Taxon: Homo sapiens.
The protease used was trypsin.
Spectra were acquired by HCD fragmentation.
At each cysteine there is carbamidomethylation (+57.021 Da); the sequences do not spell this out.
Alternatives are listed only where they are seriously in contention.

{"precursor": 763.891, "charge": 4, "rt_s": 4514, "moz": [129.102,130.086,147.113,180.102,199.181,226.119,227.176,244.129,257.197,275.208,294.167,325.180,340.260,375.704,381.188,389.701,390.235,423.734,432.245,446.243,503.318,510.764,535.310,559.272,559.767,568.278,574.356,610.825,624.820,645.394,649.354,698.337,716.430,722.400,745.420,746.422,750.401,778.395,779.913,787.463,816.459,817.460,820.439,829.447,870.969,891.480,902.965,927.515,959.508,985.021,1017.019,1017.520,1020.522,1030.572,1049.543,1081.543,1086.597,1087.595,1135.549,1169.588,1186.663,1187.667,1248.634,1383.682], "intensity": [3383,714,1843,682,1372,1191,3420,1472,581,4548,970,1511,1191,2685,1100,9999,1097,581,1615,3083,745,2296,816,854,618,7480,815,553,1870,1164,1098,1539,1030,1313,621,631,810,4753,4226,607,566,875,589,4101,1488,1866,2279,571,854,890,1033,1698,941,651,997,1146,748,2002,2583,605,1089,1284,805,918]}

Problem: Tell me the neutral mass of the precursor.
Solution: Taking the proton mass 1.00728 off the m/z and then multiplying by 4 gives 3051.535 Da.

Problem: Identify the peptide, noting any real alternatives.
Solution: HRLQNEIEDLM[+15.9949]VDVERSNAAAAALDKK
Assignment confidence: 0.99
Other possibilities: none

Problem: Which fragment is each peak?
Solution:
m/z 129.102: y1-H2O
m/z 130.086: y1-NH3
m/z 147.113: y1
m/z 244.129: int(DK)
m/z 257.197: y2-H2O
m/z 275.208: y2
m/z 294.167: b2
m/z 325.180: b5(2+)
m/z 381.188: b6-NH3(2+)
m/z 389.701: b6(2+)
m/z 390.235: y3
m/z 446.243: b7(2+)
m/z 503.318: y4
m/z 510.764: b8(2+)
m/z 535.310: b4
m/z 559.272: b9-H2O(2+)
m/z 559.767: b9-NH3(2+)
m/z 568.278: b9(2+)
m/z 574.356: y5
m/z 624.820: b10(2+)
m/z 645.394: y6
m/z 649.354: b5
m/z 698.337: b11(2+)
m/z 716.430: y7
m/z 722.400: y14(2+)
m/z 750.401: a6
m/z 778.395: b6
m/z 779.913: y15(2+)
m/z 787.463: y8
m/z 820.439: y16-H2O(2+)
m/z 829.447: y16(2+)
m/z 870.969: y17-CH4SO(2+)
m/z 891.480: b7
m/z 902.965: y17(2+)
m/z 959.508: y18(2+)
m/z 985.021: y19-CH4SO(2+)
m/z 1017.019: y19(2+)
m/z 1017.520: y19(2+) iso1
m/z 1020.522: b8
m/z 1049.543: y20-CH4SO(2+)
m/z 1081.543: y20(2+)
m/z 1135.549: b9
m/z 1248.634: b10

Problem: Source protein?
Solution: Myosin-6 (MYH6, P13533), residues 1421 to 1447 (other genes whose proteins hold it: 1).